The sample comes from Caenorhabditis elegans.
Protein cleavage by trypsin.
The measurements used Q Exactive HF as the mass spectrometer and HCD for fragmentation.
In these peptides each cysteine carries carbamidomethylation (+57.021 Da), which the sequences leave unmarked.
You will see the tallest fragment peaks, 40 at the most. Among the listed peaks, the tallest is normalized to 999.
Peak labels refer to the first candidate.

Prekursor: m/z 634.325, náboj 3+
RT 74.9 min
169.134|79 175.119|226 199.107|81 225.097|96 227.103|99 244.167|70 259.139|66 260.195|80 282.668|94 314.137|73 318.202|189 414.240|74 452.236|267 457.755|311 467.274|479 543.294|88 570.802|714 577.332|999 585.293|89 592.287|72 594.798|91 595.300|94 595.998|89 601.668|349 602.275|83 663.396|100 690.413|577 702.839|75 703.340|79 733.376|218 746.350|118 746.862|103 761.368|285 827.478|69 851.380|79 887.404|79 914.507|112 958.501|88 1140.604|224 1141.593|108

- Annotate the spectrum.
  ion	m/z
y5	577.332
y10(2+)	570.802
y6	690.413
b4-98	467.274
precursor-98(3+)	601.668
y8(2+)	457.755
b6	761.368
y1	175.119
y10	1140.604
a6	733.376
y8	914.507
b6-98	663.396
int. PE	227.103
int. SH	225.097
b5-98(2+)	282.668
int. PE-28	199.107
y7(2+)	414.240
int. PES	314.137
y7	827.478
y2-17	259.139

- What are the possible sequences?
  IRQS(+79.97)PVPESHISTLTR
Conf.: 0.99

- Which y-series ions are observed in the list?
  y1, y5, y6, y7, y8 and y10.

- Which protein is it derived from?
  Ig-like domain-containing protein (CELE_F21C10.7, Q19663), residues 1708 to 1723.

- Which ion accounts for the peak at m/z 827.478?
  For m/z 827.478, the assignment is y7: the last 7 residues (HISTLTR), charge 1+.